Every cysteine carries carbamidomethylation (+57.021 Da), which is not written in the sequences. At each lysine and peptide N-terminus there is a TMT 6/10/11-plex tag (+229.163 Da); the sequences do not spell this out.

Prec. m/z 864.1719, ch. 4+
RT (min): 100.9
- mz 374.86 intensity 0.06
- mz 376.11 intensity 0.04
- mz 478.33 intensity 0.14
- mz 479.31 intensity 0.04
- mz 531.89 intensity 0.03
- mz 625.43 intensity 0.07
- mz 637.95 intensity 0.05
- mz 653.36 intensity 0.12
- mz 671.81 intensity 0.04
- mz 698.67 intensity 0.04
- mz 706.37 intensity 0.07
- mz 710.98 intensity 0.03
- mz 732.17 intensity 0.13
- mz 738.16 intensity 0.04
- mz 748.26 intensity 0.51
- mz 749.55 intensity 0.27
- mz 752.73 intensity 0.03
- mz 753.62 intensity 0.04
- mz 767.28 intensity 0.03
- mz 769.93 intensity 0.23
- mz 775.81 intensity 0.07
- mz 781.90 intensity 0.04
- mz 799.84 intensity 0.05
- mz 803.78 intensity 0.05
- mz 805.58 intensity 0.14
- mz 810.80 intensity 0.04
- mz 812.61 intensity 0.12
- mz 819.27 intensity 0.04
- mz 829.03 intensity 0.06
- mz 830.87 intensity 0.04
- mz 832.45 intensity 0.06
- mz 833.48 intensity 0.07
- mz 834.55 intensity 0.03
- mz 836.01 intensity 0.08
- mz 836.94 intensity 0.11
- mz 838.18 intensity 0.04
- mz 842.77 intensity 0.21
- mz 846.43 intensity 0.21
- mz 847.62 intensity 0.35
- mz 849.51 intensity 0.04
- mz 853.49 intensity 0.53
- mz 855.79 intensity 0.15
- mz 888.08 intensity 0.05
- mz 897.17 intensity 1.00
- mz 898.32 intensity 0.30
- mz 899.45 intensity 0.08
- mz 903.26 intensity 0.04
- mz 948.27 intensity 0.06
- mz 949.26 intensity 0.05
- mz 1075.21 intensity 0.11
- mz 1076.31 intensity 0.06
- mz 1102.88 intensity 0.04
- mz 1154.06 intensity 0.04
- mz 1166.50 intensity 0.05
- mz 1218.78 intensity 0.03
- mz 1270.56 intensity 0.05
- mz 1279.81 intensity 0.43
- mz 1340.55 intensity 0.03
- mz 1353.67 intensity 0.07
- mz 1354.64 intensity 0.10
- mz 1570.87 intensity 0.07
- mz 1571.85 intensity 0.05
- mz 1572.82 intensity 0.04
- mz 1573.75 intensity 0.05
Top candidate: FTPPPQPQQCM(ox)EFDKEATVPCSATGR
Probability: 90%
Chemical formula: C143[13C]8H235N37[15N]2O47S3
Precursor mass error: +0.5 ppm
Backbone bonds with an ion: 6 of 25
Source protein: Inactive tyrosine-protein kinase 7 (PTK7, Q13308)
Measured neutral mass: 3452.658 Da
Fragment matches:
| m/z | ion |
|---|---|
| 374.86 | y7++ |
| 478.33 | b2 |
| 479.31 | b2 isotope |
| 748.26 | y7 |
| 753.62 | y12++ |
| 847.62 | y8 |
| 853.49 | y20+++ |
| 1166.50 | y18++ |
| 1353.67 | b19++ |

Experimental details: Species of origin: Homo sapiens. Conditions of this sample: run type: fraction series; material: hiPSC-derived pancreatic endocrine cells and adult pancreatic islets (mixed in TMT pool); extract: basic pH reversed-phase peptide fraction. Protein digestion was performed with trypsin. Fragmentation by CID; spectra measured on Orbitrap Fusion. The fragment scans are low resolution (about ±0.5 m/z).